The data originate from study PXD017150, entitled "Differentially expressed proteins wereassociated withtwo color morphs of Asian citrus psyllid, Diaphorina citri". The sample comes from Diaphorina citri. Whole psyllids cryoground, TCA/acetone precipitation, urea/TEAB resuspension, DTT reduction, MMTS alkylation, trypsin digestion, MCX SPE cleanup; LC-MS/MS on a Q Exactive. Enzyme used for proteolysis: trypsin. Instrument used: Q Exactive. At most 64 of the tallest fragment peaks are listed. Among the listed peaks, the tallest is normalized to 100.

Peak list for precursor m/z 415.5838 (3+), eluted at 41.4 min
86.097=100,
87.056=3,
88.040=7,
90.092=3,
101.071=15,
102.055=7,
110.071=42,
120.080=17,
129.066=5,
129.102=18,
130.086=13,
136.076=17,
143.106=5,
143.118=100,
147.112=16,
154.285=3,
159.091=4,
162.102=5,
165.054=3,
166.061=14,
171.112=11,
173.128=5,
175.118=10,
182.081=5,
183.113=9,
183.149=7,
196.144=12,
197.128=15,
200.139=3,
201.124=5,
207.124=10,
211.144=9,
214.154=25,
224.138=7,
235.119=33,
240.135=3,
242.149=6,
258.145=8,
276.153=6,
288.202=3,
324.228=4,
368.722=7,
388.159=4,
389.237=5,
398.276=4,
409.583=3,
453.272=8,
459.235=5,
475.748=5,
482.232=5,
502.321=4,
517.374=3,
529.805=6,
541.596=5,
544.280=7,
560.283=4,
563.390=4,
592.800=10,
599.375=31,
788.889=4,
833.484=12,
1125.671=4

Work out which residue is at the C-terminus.
Lysine, written K.

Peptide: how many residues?
Residues: 11.

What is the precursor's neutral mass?
1243.730 Da, obtained as 3 × (m/z − 1.00728).

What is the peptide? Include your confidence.
GLQLPHPLLEK
Probability: 99%

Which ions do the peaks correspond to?
y1 +K at 147.11, y2 +E at 276.15, y3 +L at 389.24, y4 +L at 502.32, y5 +P at 599.38, y6^2+ +H at 368.72, y7 +P at 833.48, b2 +GL at 171.11, y1-18 at 129.10, y1-17 at 130.09, y2-18 at 258.15, a2 at 143.12, parent-18^3+ at 409.58, LP-28 internal at 183.15, PH-28 internal at 207.12, LP internal at 211.14, LQ-28 internal at 214.15, PH internal at 235.12, LQ internal at 242.15, PLL internal at 324.23, PLLE internal at 453.27, L/I immonium at 86.10, Q immonium at 101.07, E immonium at 102.06, H immonium at 110.07

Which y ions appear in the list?
y1, y2, y3, y4, y5, y6 and y7.

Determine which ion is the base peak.
m/z 86.097: L/I immonium, the immonium ion of leucine or isoleucine.

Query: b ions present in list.
b2.